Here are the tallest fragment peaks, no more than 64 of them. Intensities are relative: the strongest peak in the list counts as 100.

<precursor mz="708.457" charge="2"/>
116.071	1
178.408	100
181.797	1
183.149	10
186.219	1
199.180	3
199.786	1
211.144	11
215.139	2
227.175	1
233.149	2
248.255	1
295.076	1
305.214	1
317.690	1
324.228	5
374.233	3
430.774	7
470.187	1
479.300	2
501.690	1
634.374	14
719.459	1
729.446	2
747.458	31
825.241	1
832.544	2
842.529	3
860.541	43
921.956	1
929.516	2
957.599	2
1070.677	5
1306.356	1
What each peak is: 215.139 = y2-H2O, 233.149 = y2, 305.214 = cleaved tag, 324.228 = int(LLP), 634.374 = b3, 719.459 = a4, 729.446 = b4-H2O, 747.458 = b4, 832.544 = a5, 842.529 = b5-H2O, 860.541 = b5, 957.599 = b6, 1070.677 = b7
Putative peptide: [TMTpro]-SLELLPIILT
Confidence: 99%
Other contenders: -
Formula: C61[13C]7H119N11[15N]2O18
Monoisotopic mass: 1414.8972 Da
Bond coverage: 6 of 9
Protein: Fanconi anemia group I protein (FANCI, Q9NVI1)
Residues: 126-135
Neutral mass: 1414.899 Da

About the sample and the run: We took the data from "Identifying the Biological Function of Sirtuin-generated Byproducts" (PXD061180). The material is from Homo sapiens. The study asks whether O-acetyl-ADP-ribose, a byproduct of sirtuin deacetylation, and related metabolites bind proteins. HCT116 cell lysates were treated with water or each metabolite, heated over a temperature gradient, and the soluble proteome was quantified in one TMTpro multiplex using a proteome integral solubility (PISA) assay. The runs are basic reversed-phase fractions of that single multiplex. Experimental condition: strain: HCT116; material: cell lysate; extract: soluble fraction after 48-58 °C heat gradient; multiplexed treatments: water control, O-acetyl-ADP-ribose, ADP-ribose, nicotinamide, NAD, AMP (1 mM each). enzyme=trypsin. Setup: Orbitrap Fusion Lumos, HCD.